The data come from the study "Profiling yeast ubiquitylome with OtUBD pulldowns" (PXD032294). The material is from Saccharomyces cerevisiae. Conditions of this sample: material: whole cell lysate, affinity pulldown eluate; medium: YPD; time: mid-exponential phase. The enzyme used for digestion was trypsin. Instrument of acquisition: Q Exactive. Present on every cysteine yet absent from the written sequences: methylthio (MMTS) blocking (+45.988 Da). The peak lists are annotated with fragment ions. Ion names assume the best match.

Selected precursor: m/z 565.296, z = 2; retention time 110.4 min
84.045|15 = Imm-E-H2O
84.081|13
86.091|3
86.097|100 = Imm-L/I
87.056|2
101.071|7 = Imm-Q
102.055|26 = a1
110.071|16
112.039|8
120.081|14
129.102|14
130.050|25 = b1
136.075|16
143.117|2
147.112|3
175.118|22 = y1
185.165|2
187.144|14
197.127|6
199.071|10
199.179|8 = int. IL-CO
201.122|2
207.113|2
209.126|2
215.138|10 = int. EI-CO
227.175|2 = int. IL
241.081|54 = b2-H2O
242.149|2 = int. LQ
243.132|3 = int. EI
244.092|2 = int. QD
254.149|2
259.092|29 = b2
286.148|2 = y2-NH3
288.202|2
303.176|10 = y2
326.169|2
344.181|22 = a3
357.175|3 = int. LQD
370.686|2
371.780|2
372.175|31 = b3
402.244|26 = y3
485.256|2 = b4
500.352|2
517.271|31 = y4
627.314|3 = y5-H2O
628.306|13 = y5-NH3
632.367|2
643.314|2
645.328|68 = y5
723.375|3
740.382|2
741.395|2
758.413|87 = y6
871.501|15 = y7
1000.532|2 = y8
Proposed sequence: [Acetyl]-SEILQDVQR [99%]
PTMs: acetylation on the N-terminus
Formula: C47H80N14O18
Theoretical neutral mass: 1128.5775 Da
Share of listed intensity explained: 80%
Bonds covered: 8 of 8
Taxon: Saccharomyces cerevisiae
Residues the ladder does not order: none